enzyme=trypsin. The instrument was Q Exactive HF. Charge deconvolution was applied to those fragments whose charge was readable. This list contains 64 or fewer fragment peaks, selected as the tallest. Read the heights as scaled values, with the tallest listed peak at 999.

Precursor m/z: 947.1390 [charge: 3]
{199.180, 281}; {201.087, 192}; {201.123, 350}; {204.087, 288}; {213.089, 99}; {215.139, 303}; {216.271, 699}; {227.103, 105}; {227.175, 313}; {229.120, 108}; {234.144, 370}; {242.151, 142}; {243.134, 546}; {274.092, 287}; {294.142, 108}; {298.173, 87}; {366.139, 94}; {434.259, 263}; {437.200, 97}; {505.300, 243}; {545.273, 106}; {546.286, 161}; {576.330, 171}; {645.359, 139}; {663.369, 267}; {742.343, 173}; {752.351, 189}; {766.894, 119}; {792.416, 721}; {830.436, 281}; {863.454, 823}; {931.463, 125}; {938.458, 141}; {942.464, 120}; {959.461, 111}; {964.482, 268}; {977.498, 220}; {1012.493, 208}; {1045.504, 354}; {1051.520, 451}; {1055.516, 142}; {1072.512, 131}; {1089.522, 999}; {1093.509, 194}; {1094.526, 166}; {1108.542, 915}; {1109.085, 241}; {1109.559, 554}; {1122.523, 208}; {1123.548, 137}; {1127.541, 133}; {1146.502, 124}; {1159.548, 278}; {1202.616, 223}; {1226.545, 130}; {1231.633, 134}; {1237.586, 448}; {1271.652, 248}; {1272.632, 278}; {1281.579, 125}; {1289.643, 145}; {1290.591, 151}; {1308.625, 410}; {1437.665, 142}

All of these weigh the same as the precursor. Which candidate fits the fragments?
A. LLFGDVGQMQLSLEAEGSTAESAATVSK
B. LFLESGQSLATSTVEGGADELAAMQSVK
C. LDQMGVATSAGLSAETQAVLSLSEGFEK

Chosen: A (LLFGDVGQMQLSLEAEGSTAESAATVSK).

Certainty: firm, 99%
Ion assignments: a2 199.180, int(EA) 201.087, int(LS) 201.123, int(LE-CO) 215.139, b2 227.175, y2 234.144, int(QL) 242.151, int(LE) 243.134, y4 434.259, y5 505.300, b5 546.286, y6 576.330, b6 645.359, y7 663.369, y8 792.416, b8 830.436, y9 863.454, y19-NH3^2 931.463, y10 964.482, y11 1051.520, b10-NH3 1072.512, b10 1089.522, y12 1108.542, b11 1202.616, y13 1237.586, b12-H2O 1271.652, b12-NH3 1272.632, b12 1289.643, y14 1308.625, y15 1437.665